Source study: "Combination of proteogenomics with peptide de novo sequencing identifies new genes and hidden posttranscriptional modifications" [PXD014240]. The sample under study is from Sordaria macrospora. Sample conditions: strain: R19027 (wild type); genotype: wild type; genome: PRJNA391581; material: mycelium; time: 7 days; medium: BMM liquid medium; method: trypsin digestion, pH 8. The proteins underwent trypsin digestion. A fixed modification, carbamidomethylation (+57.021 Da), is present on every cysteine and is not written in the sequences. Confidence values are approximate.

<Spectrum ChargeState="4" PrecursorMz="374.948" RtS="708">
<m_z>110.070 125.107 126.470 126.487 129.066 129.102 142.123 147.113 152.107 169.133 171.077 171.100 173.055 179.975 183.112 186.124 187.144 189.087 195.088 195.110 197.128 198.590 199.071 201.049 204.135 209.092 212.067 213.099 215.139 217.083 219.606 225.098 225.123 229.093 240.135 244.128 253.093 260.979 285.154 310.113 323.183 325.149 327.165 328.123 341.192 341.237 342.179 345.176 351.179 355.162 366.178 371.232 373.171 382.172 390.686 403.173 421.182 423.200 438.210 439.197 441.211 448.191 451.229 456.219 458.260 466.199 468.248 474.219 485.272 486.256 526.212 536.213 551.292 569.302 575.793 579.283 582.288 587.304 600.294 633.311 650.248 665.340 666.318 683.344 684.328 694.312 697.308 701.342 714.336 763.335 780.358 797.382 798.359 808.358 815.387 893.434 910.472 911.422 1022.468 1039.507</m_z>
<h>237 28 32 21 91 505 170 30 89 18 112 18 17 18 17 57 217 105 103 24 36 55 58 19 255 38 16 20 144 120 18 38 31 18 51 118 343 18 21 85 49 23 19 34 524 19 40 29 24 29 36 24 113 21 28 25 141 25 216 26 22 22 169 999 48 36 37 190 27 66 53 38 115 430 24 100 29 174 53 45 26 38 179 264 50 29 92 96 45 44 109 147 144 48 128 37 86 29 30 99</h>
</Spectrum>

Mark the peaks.
- Imm-H, 110.07
- y1-H2O, 129.10
- y1, 147.11
- y3++, 171.10
- y2-H2O, 186.12
- a2, 187.14
- internal-TD-CO, 189.09
- internal-HG, 195.09
- b2-H2O, 197.13
- internal-TD-H2O, 199.07
- y2, 204.14
- b2, 215.14
- internal-TD, 217.08
- y4-H2O++, 219.61
- internal-DH-CO, 225.10
- internal-NN, 229.09
- internal-DK, 244.13
- internal-DH, 253.09
- y5++, 285.15
- internal-DHG, 310.11
- y3-H2O, 323.18
- internal-TDK-H2O, 327.17
- y3, 341.19
- y6++, 342.18
- internal-TDK, 345.18
- internal-DKE-H2O, 355.16
- internal-IDH, 366.18
- internal-DKE, 373.17
- y7-NH3++, 390.69
- internal-IDHG, 423.20
- y4-H2O, 438.21
- y4-NH3, 439.20
- y4, 456.22
- b4, 458.26
- internal-TDKE, 474.22
- internal-KELN, 485.27
- internal-DKEL, 486.26
- y5-H2O, 551.29
- y5, 569.30
- y10-NH3++, 575.79
- b5, 587.30
- y11-NH3++, 633.31
- y6-H2O, 665.34
- y6-NH3, 666.32
- y6, 683.34
- y7-NH3, 780.36
- y7, 797.38
- y8-NH3, 893.43
- y8, 910.47
- y9, 1039.51

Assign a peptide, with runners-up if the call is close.
LTDKELNNIDHGK
Match confidence: firm, 99%

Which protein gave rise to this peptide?
MIF4G domain-containing protein (SMACR_02142, A0A8S8ZRA9), residues 625 to 637.

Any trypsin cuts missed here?
1, located after K4.

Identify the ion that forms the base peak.
The annotation at m/z 456.219 is y4, which stands for the last 4 residues (DHGK), charge 1+.

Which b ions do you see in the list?
b2, b4 and b5.